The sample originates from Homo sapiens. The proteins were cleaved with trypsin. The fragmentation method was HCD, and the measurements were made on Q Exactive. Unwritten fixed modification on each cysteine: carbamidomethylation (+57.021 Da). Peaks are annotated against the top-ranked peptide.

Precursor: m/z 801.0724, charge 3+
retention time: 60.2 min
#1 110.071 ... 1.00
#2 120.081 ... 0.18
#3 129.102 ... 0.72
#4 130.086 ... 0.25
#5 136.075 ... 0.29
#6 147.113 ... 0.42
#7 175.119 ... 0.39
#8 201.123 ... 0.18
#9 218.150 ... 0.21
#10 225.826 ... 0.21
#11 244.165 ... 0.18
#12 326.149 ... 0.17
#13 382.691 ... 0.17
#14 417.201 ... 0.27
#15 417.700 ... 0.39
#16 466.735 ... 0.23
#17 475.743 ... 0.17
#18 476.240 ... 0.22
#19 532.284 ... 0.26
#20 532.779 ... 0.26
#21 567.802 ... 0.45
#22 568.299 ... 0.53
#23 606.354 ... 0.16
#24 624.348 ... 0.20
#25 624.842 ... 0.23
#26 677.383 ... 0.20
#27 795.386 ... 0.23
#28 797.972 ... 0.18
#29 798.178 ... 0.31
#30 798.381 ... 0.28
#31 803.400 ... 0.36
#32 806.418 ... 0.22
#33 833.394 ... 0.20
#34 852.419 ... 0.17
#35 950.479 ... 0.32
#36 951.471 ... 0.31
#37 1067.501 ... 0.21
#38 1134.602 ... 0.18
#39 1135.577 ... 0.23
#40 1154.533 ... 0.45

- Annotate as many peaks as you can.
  {"imm. H": 110.071, "y1-H2O+": 129.102, "b10++ 13C": 568.299, "b10++": 567.802, "y11+": 1154.533, "y1+": 147.113, "b7-NH3++": 417.700, "b8+": 950.479, "b7-H2O++": 417.201, "b9++": 532.284, "y1-NH3+": 130.086, "b8-H2O++": 466.735, "y8+": 806.418, "y10+": 1067.501, "y2+": 218.150, "b11++": 624.348, "b7-H2O+": 833.394, "y7+": 677.383, "y2-NH3+": 201.123, "b10+": 1134.602, "b8++": 475.743, "b5++": 326.149, "b6++": 382.691}

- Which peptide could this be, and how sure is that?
  #1 RHENNLSVLAISNM(ox)EASSTLAK (confidence 0.99)

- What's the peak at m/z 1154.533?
  The ion observed at m/z 1154.533 is y11+. It represents the last 11 residues (SNMEASSTLAK), charge 1+.